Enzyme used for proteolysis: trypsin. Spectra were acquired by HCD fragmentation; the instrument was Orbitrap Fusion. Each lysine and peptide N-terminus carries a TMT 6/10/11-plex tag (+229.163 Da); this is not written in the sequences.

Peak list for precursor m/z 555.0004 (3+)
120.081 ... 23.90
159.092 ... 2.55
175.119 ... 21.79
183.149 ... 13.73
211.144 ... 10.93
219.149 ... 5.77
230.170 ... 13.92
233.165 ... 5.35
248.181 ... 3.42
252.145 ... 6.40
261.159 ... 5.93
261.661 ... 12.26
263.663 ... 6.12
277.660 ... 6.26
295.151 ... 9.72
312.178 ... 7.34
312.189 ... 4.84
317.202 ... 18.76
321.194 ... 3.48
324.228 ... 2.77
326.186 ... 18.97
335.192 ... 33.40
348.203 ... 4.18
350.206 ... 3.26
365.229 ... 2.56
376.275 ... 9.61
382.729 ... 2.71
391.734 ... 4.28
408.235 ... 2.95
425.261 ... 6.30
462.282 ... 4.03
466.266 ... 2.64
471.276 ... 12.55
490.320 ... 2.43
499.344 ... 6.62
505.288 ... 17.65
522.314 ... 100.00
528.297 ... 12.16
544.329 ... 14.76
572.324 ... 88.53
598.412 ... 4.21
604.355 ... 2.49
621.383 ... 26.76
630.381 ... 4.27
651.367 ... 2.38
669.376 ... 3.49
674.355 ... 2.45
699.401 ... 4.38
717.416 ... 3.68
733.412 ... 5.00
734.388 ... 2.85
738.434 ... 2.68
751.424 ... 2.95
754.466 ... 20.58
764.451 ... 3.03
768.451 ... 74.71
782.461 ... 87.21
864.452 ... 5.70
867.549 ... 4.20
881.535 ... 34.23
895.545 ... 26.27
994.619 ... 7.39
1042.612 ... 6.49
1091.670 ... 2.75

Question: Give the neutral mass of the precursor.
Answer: Taking the proton mass 1.00728 off the m/z and then multiplying by 3 gives 1661.979 Da.

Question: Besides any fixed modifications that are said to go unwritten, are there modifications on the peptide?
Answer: Modifications to report: none.

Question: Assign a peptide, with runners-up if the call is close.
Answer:
* SPGTPLIFVPLHR 0.99

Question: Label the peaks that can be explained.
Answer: {"175.119": "y1", "312.178": "y2", "425.261": "y3", "522.314": "y4", "261.661": "y4 2+", "621.383": "y5", "768.451": "y6", "881.535": "y7", "994.619": "y8", "1091.670": "y9", "317.202": "b1", "471.276": "b3", "572.324": "b4", "669.376": "b5", "782.461": "b6", "895.545": "b7", "1042.612": "b8", "295.151": "y2-NH3", "408.235": "y3-NH3", "505.288": "y4-NH3", "604.355": "y5-NH3", "751.424": "y6-NH3", "651.367": "b5-H2O", "764.451": "b6-H2O", "544.329": "a4", "754.466": "a6", "867.549": "a7", "183.149": "int(PL-CO)", "211.144": "int(PL)", "233.165": "int(IF-CO)", "261.159": "int(IF)", "312.189": "int(TPL)", "324.228": "int(PLI)", "348.203": "int(PLH)", "466.266": "int(PGTPL)", "120.081": "imm F", "230.170": "tag ion"}

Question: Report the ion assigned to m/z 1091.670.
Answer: The identity of the m/z 1091.670 peak is y9: the last 9 residues (PLIFVPLHR), charge 1+.

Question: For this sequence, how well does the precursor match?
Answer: The theoretical m/z is 555.0013, which gives an error of -1.6 ppm.